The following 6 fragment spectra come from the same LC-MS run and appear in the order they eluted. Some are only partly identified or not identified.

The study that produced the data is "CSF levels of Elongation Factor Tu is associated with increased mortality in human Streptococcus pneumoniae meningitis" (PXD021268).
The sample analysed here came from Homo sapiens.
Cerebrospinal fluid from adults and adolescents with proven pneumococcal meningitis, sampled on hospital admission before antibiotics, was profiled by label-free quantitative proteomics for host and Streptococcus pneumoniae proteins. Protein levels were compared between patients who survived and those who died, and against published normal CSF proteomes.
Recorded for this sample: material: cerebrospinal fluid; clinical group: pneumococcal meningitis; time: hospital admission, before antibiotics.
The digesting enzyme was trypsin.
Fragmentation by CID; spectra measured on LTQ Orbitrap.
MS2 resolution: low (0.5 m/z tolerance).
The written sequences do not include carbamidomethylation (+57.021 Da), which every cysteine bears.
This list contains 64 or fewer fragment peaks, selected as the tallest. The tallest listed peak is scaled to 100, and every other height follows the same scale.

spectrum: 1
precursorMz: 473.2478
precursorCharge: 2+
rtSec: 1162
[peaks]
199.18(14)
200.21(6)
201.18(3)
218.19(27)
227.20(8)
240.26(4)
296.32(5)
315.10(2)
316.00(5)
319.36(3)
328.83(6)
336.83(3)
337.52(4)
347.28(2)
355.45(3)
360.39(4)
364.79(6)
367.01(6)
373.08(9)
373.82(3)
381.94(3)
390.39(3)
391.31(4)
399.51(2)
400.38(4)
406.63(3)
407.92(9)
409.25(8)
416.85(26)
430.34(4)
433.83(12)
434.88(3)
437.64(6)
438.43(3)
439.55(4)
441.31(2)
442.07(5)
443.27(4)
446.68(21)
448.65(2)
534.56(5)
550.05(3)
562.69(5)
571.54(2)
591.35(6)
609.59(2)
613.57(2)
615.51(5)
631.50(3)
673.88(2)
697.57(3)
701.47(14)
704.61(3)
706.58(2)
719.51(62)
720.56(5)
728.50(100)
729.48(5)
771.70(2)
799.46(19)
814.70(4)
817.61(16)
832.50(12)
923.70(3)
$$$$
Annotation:
y2 218.19
y7 719.51
y8 832.50
y8^2+ 416.85
b2 227.20
b6 591.35
b7 728.50
b8 799.46
y7-H2O 701.47
y8-H2O^2+ 407.92
a2 199.18
y7 isotope 720.56
b7 isotope 729.48
Best candidate: ILGGHLDAK + a sodium ion in place of a proton (+21.982 Da) (site open)
Estimated probability: 90%
Alternatives: none
Observed mass: 944.481 Da

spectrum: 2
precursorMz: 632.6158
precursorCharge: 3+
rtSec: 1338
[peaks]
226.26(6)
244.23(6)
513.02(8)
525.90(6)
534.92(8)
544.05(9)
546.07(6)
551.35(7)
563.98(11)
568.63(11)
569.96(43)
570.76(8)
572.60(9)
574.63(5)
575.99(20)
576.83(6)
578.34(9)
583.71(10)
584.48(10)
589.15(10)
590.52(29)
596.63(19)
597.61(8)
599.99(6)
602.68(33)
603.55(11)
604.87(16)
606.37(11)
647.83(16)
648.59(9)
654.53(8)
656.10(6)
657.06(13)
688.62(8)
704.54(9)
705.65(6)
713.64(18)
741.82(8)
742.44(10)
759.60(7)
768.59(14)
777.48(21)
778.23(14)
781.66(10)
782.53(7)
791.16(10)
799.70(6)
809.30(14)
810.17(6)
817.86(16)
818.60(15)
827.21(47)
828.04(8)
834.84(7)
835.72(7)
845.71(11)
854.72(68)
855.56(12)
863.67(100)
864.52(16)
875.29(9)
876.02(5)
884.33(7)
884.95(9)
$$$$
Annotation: none made
Best candidate: not identified
Observed mass: 1894.826 Da

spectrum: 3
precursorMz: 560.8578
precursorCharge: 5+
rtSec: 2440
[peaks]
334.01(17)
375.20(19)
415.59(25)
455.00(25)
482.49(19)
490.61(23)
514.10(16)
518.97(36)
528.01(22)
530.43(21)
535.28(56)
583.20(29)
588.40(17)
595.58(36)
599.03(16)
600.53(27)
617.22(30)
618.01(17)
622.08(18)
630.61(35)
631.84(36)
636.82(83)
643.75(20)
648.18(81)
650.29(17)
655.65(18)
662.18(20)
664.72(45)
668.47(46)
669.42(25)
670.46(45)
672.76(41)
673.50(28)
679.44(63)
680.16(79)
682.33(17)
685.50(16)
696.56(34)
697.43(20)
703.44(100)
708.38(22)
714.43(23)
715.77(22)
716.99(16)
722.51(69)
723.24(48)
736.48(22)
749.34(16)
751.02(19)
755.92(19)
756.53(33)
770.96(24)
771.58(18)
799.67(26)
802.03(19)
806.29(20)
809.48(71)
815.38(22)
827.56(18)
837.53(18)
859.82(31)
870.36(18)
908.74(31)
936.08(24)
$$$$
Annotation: none made
Best candidate: no peptide assigned
Observed mass: 2799.253 Da

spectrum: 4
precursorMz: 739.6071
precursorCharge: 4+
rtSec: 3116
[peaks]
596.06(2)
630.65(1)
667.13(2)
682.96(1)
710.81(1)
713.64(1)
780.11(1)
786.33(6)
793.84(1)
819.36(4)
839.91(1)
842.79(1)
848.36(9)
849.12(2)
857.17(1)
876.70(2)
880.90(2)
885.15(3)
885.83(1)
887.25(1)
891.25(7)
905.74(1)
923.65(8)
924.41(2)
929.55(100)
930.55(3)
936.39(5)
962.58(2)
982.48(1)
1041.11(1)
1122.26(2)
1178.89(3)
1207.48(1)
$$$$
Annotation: none made
Best candidate: no confident match
Observed mass: 2954.399 Da

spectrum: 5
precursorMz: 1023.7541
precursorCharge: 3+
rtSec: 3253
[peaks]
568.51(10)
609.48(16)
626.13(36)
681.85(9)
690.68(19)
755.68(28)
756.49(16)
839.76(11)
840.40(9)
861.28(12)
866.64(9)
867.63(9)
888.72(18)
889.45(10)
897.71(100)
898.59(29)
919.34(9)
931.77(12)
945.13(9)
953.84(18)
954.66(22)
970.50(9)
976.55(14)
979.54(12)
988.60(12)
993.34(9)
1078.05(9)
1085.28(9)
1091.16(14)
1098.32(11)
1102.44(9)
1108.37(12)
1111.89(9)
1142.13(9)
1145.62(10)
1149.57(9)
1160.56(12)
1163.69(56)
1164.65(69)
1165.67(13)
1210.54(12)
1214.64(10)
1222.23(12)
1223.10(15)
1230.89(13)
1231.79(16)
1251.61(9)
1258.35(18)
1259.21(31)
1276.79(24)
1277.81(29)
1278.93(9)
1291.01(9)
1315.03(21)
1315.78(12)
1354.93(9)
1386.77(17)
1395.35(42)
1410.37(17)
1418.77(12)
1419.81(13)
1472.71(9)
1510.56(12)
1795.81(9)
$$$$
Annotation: none made
Best candidate: no confident match
Observed mass: 3068.240 Da

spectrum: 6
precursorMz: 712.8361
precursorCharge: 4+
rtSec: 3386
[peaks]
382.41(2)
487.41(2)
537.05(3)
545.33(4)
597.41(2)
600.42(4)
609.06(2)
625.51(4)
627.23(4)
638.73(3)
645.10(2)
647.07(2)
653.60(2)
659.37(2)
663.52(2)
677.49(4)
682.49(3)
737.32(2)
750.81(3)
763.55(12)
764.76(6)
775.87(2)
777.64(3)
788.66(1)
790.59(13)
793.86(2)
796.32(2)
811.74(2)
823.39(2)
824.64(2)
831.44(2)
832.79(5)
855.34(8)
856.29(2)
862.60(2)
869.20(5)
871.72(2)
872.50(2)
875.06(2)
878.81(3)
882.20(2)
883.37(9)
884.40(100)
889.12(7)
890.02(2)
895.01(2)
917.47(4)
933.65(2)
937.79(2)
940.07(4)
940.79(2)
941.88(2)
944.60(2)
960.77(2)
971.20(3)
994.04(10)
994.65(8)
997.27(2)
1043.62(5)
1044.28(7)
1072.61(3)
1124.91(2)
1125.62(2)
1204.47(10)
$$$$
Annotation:
y4 487.41
y5 600.42
y6 763.55
y7 862.60
y9 1072.61
y22^3+ 884.40
b13^2+ 775.87
b15^2+ 889.12
b17^2+ 994.04
b18^2+ 1043.62
b7-NH3 796.32
Best candidate: VVSMDENFHPLNELIPLVYIQDPK, carrying a calcium ion in place of two protons (+37.947 Da) at an undetermined site
Estimated probability: 90%
Alternatives: none
Source protein: Alpha-2-macroglobulin (A2M, P01023) | Protein positions: 148-171 | Observed mass: 2847.315 Da